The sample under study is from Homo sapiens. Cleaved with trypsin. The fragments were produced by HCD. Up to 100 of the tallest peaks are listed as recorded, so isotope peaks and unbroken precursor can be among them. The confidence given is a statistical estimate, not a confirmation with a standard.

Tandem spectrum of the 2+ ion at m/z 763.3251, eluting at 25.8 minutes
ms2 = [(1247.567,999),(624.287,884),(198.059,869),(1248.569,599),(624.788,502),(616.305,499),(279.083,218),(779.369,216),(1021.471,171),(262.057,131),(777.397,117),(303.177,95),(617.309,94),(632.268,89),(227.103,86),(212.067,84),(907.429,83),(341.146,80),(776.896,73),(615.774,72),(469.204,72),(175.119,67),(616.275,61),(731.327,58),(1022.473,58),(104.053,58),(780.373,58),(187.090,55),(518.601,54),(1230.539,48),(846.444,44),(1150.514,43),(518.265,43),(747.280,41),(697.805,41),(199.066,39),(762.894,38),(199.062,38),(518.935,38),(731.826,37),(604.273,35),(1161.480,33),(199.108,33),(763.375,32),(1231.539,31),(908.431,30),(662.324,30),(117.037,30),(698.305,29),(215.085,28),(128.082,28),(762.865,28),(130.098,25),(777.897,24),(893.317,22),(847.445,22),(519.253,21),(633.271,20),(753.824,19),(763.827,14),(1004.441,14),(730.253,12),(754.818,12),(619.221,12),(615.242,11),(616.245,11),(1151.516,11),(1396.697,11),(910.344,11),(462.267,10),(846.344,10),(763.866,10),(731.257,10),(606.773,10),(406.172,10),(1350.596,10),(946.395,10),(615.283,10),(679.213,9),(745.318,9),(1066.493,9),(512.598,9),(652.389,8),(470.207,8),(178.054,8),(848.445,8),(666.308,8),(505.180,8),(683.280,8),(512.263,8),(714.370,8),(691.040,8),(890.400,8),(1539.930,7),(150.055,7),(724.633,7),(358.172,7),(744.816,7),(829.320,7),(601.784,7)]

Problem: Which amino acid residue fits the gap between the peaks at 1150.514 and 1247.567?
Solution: The gap comes to 97.053. The residue that fits is proline (P), residue mass 97.053.

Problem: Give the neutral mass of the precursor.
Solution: The value is 1524.636 Da, the product of (m/z − 1.00728) and 2.

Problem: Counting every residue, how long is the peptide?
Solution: Residue count: 12.

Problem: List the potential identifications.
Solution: MM[+15.9949]PENQYPSEQR (confidence 0.98)

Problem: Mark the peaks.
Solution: 104.053 Imm-M, 175.119 y1, 199.108 int PE-CO, 215.085 b2-CH4SO, 227.103 int PE, 279.083 b2, 303.177 y2, 341.146 int PEN, 406.172 int NQY, 469.204 int PENQ, 470.207 int PENQ iso1, 505.180 b4, 519.253 y4, 615.283 y10-H2O++, 615.774 y10-NH3++, 616.275 y10-NH3++ iso1, 616.305 y5, 617.309 y5 iso1, 619.221 b5, 624.287 y10++, 624.788 y10++ iso1, 632.268 int PENQY, 633.271 int PENQY iso1, 683.280 b6-CH4SO, 697.805 y11++, 698.305 y11++ iso1, 730.253 b6-NH3, 731.257 b6-NH3 iso1, 731.327 precursor-CH4SO++, 731.826 precursor-CH4SO++ iso1, 747.280 b6, 754.818 precursor-NH3++, 779.369 y6, 780.373 y6 iso1, 846.344 b7-CH4SO, 890.400 y7-NH3, 893.317 b7-NH3, 907.429 y7, 908.431 y7 iso1, 910.344 b7, 1004.441 y8-NH3, 1021.471 y8, 1022.473 y8 iso1, 1150.514 y9, 1151.516 y9 iso1, 1230.539 y10-NH3, 1231.539 y10-NH3 iso1, 1247.567 y10, 1248.569 y10 iso1

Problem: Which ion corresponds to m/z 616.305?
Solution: m/z 616.305: y5, the last 5 residues (PSEQR), charge 1+.

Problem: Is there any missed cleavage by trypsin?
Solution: No missed sites.

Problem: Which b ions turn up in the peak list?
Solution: b2, b4, b5, b6 and b7.